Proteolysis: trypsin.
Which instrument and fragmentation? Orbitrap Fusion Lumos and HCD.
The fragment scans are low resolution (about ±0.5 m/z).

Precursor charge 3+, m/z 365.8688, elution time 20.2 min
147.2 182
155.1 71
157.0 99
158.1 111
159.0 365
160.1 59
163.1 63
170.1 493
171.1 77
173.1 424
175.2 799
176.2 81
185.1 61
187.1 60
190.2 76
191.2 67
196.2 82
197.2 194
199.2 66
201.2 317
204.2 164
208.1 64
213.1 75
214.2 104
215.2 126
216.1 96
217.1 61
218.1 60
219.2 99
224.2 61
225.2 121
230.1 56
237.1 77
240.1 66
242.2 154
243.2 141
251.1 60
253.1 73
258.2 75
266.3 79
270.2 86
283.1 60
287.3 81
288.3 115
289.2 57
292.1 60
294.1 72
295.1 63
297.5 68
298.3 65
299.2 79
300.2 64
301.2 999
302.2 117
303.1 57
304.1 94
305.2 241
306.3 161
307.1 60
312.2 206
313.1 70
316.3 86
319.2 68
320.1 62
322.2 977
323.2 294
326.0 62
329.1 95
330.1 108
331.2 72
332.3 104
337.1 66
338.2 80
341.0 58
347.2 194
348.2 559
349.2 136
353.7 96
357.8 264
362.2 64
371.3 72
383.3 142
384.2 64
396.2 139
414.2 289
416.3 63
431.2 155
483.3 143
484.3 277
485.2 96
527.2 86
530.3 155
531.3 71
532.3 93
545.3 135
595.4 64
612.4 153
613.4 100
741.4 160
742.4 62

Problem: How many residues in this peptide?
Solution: Residue count: 9.

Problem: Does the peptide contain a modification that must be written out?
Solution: The answer is no.

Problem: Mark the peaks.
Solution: 158.1 = y1-NH3 | 175.2 = y1 | 214.2 = a2 | 224.2 = b2-H2O | 225.2 = b2-NH3 | 242.2 = b2 | 312.2 = y2 | 348.2 = b6-H2O(2+) | 371.3 = y6(2+) | 383.3 = y3 | 484.3 = y4 or b4 | 612.4 = y5 or b5 | 741.4 = y6 | 742.4 = y6+i

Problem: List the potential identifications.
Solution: {"LQIEQTAHR": "confident, 99%"}

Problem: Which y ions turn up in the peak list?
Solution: y1, y2, y3 and y6.

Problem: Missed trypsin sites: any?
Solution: Missed cleavages: none.